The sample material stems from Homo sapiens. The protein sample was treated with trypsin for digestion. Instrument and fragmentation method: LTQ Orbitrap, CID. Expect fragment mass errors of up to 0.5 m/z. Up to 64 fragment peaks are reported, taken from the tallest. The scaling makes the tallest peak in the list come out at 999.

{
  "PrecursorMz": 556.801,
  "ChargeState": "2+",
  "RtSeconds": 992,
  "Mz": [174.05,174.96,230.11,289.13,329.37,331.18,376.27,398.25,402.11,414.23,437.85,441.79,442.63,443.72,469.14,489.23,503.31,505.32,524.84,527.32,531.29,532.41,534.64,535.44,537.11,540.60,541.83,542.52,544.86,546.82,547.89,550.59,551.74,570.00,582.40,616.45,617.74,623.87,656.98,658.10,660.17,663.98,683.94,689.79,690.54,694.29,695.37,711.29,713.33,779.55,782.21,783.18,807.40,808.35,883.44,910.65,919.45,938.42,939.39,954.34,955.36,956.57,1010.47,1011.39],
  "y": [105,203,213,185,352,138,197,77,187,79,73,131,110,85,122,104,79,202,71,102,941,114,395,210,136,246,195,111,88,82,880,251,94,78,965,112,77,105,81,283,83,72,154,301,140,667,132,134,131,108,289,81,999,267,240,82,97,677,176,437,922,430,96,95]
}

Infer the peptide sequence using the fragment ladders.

The precursor m/z of 556.801 at charge 2+ translates to a neutral mass of 1111.587 Da.

y series (read from the C-terminus; start 19.018, water plus a proton):
y1 174.96: +155.94 = R
y? 582.40: +407.44 = a gap that this step does not resolve
y? 711.29: +128.89 = E
y? 782.21: +70.92 = A
From the end of the y ladder to the whole peptide (MH+): 330.38 = T with the terminal +229.16

b series from the N-terminal end, starting value H+ (1.007):
b1 331.18: +330.17 = T with the terminal +229.16
b2 402.11: +70.93 = A
b3 531.29: +129.18 = E
b4 694.29: +163.00 = Y
b5 807.40: +113.11 = L/I
b6 938.42: +131.02 = M
Gap between the last b ion and the whole peptide (MH+, less water): 156.16 = R

The matched peptide reads (+229.16)-TAEYLMR and has a calculated mass of 1111.590 Da. The masses do not tell L from I, so that choice is not read from the ladders.

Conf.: high
Fragment ions: y1 (174.96), y2-NH3 (289.13), b1 (331.18), b2 (402.11), a3 (503.31), b3 (531.29), b3+i (532.41), precursor-H2O²⁺ (547.89), y4 (582.40), b4 (694.29), b4+i (695.37), y5 (711.29), y6 (782.21), y6+i (783.18), b5 (807.40), b5+i (808.35), b6 (938.42), b6+i (939.39)